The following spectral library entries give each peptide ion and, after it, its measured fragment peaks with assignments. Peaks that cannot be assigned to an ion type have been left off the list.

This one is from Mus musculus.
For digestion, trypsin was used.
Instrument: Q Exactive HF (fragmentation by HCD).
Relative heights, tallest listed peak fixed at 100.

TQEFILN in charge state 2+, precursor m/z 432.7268
120.081 = 30 <immonium F>
133.061 = 100 <y1>
212.104 = 4 <b2-H2O>
213.088 = 5 <b2-NH3>
229.118 = 11 <y2-NH3>
230.113 = 45 <b2>
233.165 = 8 <internal FI-CO>
240.100 = 4 <internal QE-H2O>
246.145 = 10 <y2>
249.124 = 9 <internal EF-CO>
258.108 = 8 <internal QE>
261.160 = 5 <internal FI>
277.119 = 18 <internal EF>
341.147 = 4 <b3-H2O>
342.129 = 5 <b3-NH3>
359.156 = 39 <b3>
387.168 = 4 <internal QEF-H2O>
390.204 = 4 <internal EFI>
405.177 = 8 <internal QEF>
478.230 = 5 <a4>
488.212 = 6 <b4-H2O>
489.201 = 6 <b4-NH3>
506.224 = 16 <b4>
Certainty: 0.98

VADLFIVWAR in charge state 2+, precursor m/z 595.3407
120.081 = 33 <immonium F>
143.118 = 47 <a2>
159.092 = 11 <immonium W>
171.113 = 45 <b2>
175.119 = 37 <y1>
201.123 = 29 <internal DL-CO>
229.119 = 10 <internal DL>
233.165 = 17 <internal LF-CO>
246.156 = 13 <y2>
261.159 = 14 <internal LF>
286.139 = 100 <b3>
300.155 = 14 <internal ADL>
360.227 = 6 <internal FIV>
371.229 = 14 <a4>
376.187 = 13 <internal DLF>
399.224 = 6 <b4>
415.209 = 16 <y3-NH3>
432.235 = 27 <y3>
447.222 = 8 <internal ADLF>
489.270 = 5 <internal DLFI>
531.304 = 49 <y4>
546.295 = 6 <b5>
644.387 = 70 <y5>
791.456 = 85 <y6>
904.536 = 21 <y7>
1019.567 = 46 <y8>
1090.610 = 12 <y9>
Certainty: 0.99